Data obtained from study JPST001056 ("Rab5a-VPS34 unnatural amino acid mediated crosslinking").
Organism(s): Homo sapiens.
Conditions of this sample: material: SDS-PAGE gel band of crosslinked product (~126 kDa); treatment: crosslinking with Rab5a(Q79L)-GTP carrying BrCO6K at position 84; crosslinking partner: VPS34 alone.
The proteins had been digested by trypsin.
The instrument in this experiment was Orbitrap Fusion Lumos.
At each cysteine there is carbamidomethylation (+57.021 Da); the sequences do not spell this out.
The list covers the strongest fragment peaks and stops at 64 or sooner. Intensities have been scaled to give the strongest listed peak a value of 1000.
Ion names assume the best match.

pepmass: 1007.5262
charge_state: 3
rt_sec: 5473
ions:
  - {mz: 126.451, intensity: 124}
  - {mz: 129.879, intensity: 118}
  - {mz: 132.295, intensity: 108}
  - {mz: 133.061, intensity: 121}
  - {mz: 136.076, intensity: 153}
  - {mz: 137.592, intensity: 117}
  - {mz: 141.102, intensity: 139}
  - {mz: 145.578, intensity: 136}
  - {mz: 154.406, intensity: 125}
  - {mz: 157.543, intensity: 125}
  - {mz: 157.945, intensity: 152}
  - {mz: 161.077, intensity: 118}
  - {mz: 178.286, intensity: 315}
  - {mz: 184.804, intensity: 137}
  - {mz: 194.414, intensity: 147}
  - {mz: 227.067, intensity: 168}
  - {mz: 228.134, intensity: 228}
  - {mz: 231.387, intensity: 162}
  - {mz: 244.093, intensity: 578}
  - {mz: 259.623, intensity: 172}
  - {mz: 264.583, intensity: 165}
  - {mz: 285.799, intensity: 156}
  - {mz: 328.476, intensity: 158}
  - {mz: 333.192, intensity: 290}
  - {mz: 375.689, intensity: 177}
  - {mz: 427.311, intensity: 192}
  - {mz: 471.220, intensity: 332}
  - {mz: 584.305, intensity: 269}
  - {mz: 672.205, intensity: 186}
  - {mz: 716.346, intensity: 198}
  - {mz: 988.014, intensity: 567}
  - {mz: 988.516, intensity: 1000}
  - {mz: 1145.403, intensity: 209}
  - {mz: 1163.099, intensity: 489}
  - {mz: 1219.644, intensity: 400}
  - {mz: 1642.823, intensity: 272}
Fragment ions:
333.19,y2 +WK
244.09,b2 +DQ
471.22,b4 +LN
584.31,b5 +I
227.07,b2-NH3
136.08,imm(Y)
Ranked matches:
- DQLNIIVSYPPTKQLTYEEQDLVWK [low, 60%]
Precursor neutral mass: 3019.557 Da